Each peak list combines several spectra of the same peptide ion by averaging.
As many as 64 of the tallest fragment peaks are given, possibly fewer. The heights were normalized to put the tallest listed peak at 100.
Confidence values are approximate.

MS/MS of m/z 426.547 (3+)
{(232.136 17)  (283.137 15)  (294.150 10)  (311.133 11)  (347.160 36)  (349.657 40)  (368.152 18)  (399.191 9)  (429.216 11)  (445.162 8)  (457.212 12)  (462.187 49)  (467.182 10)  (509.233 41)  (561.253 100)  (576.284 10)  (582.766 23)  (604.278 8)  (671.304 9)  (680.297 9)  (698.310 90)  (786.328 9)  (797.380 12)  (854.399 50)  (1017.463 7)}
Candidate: LFYGVHVDN(deam)GR [99%]
Calculated monoisotopic mass: 1276.6200 Da
Share of listed intensity explained: 92%
Source protein: Sulfite reductase [ferredoxin], chloroplastic (SIR, O23813)
Order not fixed by the main ion series: G10-R11
Fragment annotation: 232.14 y2; 347.16 y3; 462.19 y4; 561.25 y5; 698.31 y6; 349.66 y6(2+); 797.38 y7; 399.19 y7(2+); 854.40 y8; 1017.46 y9; 509.23 y9(2+); 582.77 y10(2+); 445.16 y4-NH3; 680.30 y6-H2O; 283.14 internal FY-CO; 294.15 internal GVH; 311.13 internal FY; 368.15 internal FYG; 457.21 internal YGVH; 467.18 internal HVDN(deam)

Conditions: organism=Zea mays. The data were collected using CID fragmentation.